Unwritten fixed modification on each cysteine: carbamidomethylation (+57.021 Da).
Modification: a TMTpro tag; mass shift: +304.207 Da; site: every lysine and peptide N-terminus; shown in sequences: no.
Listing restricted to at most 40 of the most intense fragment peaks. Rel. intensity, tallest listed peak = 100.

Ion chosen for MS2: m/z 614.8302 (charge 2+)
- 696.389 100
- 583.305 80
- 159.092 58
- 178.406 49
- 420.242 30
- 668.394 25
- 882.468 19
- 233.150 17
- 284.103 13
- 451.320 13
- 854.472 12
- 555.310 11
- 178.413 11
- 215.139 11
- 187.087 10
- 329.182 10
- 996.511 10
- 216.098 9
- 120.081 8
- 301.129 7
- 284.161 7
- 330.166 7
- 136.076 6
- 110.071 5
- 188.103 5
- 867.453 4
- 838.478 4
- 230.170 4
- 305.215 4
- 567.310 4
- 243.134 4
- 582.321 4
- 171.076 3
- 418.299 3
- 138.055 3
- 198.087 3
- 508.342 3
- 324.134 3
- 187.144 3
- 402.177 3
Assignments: imm(Y) 136.076 | imm(W) 159.092 | NT-CO internal 188.103 | NT-H2O internal 198.087 | y2-H2O 215.139 | NT internal 216.098 | y2 233.150 | WN internal 301.129 | cleaved tag 305.215 | y3-H2O 329.182 | y3-NH3 330.166 | WNT internal 402.177 | b1 420.242 | a2 555.310 | b2 583.305 | a3 668.394 | b3 696.389 | a4 854.472 | b4 882.468 | b5 996.511
Interpretation: DYIWNTL, probability 95%
PTMs: only the fixed ones
Mass error: -0.1 ppm
Intensity explained: 73%
Source protein: Citrate synthase, mitochondrial (CS, O75390)
Residues: 330-336
Taxon: Homo sapiens
Cleavage: one end was not made by the enzyme
Residues whose order the peaks leave open: T6-L7

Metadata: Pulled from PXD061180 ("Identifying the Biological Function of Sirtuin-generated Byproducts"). Origin (species): Homo sapiens. Conditions of this sample: strain: HCT116; material: cell lysate; extract: soluble fraction after 48-58 °C heat gradient; multiplexed treatments: water control, O-acetyl-ADP-ribose, ADP-ribose, nicotinamide, NAD, AMP (1 mM each). The protein sample was treated with trypsin for digestion. Acquired on Orbitrap Fusion Lumos with HCD.